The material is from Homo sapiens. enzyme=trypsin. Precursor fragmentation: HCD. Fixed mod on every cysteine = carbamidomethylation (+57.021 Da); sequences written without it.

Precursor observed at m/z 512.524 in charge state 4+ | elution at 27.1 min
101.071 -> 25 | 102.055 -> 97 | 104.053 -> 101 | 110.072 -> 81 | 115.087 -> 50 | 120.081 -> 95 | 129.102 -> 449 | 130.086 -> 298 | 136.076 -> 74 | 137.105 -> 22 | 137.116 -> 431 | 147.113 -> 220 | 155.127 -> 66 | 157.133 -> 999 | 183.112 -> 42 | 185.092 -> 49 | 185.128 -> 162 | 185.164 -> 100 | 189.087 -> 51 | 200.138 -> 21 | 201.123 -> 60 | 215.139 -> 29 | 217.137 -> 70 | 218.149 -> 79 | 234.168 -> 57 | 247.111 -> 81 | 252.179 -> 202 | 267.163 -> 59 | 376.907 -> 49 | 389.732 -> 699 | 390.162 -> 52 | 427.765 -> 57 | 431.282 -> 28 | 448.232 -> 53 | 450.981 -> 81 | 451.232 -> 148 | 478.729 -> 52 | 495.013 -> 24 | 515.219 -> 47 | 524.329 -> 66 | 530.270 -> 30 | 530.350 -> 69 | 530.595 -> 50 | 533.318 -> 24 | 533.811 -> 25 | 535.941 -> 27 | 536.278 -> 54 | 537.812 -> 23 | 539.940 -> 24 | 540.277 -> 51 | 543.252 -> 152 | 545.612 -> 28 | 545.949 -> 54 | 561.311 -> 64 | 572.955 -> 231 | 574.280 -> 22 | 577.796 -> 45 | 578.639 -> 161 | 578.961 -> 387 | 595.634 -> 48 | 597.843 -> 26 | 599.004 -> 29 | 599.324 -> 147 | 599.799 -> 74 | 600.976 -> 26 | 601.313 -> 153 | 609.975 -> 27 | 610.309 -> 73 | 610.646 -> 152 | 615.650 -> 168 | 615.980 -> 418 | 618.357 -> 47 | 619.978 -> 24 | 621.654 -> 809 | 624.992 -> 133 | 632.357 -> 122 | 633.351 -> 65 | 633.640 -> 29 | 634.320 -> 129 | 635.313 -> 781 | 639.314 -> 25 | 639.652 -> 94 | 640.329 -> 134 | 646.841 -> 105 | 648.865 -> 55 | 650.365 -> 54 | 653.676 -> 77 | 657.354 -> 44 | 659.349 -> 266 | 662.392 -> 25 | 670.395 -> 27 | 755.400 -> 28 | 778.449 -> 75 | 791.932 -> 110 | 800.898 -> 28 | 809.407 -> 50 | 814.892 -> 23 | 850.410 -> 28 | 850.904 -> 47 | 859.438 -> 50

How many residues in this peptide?
It contains 17 residues.

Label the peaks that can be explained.
147.113	y_1
218.149	y_2
778.449	y_6
389.732	y_6 2+
646.841	y_10 2+
545.612	y_13 3+
578.639	y_14 3+
621.654	y_15 3+
659.349	y_16 3+
185.128	b_2
755.400	b_7
577.796	b_10 2+
635.313	b_11 2+
530.270	b_13 3+
572.955	b_14 3+
610.646	b_15 3+
634.320	b_16 3+
129.102	y_1-H2O
130.086	y_1-NH3
200.138	y_2-H2O
201.123	y_2-NH3
809.407	y_13-NH3 2+
850.410	b_14-NH3 2+
157.133	a_2
448.232	internal YRQ
515.219	internal NRED
561.311	internal YRQI
101.071	Q immonium
102.055	E immonium
136.076	Y immonium
545.949	y_13 3+ 13C

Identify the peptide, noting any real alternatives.
AIEVGRENREDYRQIAK
Posterior probability: 99%
Could also be: none close

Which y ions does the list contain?
y1, y2, y6, y10, y13, y14, y15 and y16.

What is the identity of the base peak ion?
m/z 157.133 is labelled a_2, which refers to the first 2 residues (AI), charge 1+, minus CO.

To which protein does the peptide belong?
Stress-induced-phosphoprotein 1 (STIP1, P31948), residues 285 to 301.

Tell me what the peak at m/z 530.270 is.
Peak at m/z 530.270, assigned b_13 3+: the first 13 residues (AIEVGRENREDYR), charge 3+.